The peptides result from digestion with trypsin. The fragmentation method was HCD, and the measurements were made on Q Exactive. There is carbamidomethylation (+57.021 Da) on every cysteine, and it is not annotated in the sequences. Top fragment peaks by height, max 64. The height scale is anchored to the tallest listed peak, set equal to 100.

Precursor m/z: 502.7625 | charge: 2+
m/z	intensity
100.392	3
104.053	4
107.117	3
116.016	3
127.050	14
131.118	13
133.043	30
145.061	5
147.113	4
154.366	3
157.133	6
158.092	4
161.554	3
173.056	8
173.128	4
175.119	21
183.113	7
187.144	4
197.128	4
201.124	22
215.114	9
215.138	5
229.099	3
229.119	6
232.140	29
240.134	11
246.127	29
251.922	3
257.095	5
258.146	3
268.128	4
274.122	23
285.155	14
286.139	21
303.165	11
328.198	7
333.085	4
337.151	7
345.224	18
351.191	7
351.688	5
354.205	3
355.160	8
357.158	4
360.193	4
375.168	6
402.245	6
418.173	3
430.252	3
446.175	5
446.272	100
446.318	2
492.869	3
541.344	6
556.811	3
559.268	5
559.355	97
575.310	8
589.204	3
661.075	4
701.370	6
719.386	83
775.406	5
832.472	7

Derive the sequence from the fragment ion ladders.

Precursor m/z 502.7625 at 2+ works out to 1003.510 Da neutral mass.

Take water plus a proton (19.018) as the start and read the y series from the C-terminus:
y1 175.119: +156.101 = R
y2 232.140: +57.021 = G
y3 345.224: +113.084 = L/I
y4 446.272: +101.048 = T
y5 559.355: +113.083 = L/I
y6 719.386: +160.031 = C(+57.02)
y7 832.472: +113.086 = L/I
Subtract the last y ion from the whole peptide (MH+): 172.05 = a gap consistent with D + G

b ladder, starting at 1.007 for a proton, read from the N-terminus:
b2 173.056: +172.049 = a gap consistent with D + G
b3 286.139: +113.083 = L/I

Result: (172.049 Da)LCLTLGR, incomplete where a mass is shown. Leu and Ile weigh the same, so both are written L.

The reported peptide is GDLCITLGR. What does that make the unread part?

172.049 = GD (calculated 172.048)
Its calculated mass is 1003.512 Da, and the precursor gives 1003.510.

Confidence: 99%
Fragment matches: y1 at 175.12 | y2 at 232.14 | y3 at 345.22 | y4 at 446.27 | y5 at 559.36 | y6 at 719.39 | y6 2+ at 360.19 | y7 at 832.47 | b2 at 173.06 | b3 at 286.14 | y1-NH3 at 158.09 | y2-NH3 at 215.11 | y3-NH3 at 328.20 | y5-H2O at 541.34 | y6-H2O at 701.37 | y6-H2O 2+ at 351.19 | b3-H2O at 268.13 | a2 at 145.06 | a3 at 258.15 | int(IT-CO) at 187.14 | int(IT-H2O) at 197.13 | int(DL-CO) at 201.12 | int(IT) at 215.14 | int(DL) at 229.12 | int(LC-CO) at 246.13 | int(LC) at 274.12 | int(CIT-H2O) at 357.16 | int(CIT) at 375.17 | immonium C(cam) at 133.04